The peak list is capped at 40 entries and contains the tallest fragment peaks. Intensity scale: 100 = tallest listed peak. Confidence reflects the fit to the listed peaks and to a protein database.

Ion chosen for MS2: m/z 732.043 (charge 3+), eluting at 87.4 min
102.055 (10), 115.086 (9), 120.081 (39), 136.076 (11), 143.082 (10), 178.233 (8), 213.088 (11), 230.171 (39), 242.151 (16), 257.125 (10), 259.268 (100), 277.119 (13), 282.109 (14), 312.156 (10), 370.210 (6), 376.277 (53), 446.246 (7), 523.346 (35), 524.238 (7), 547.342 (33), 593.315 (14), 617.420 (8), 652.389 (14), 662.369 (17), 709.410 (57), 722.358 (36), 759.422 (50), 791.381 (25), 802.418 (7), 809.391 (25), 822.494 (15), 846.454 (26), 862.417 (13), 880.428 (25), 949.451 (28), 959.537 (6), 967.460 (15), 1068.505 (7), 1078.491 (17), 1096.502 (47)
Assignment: (+229.16)-DTFESASEFELGEFK(+229.16)
Match probability: 90%
Mods: a TMT 6/10/11-plex tag on the N-terminus and a TMT 6/10/11-plex tag on K15; Formula: C94[13C]8H150N18[15N]2O33; Share of listed intensity explained: 60%; Bond coverage: 12 of 14; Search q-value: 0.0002; Protein match: Putative dipeptidase YtjP (ytjP, O34944); Organism: Bacillus subtilis; Residues whose order the peaks leave open: D1-T2, F9-E10
Matched peaks:
102.055  immonium E
120.081  immonium F
230.171  whole tag
277.119  internal FE
376.277  y1
446.246  b2
523.346  y2
593.315  b3
652.389  y3
709.410  y4
722.358  b4
791.381  b5-18
809.391  b5
822.494  y5
862.417  b6-18
880.428  b6
949.451  b7-18
967.460  b7
1068.505  a8
1078.491  b8-18
1096.502  b8

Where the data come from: Source organism: Bacillus subtilis PY79. The sample: strain: PY79; material: mature spores; extract: high pH reversed-phase peptide fraction; fraction: 2. Protease: trypsin. The instrument in this experiment was Orbitrap Fusion.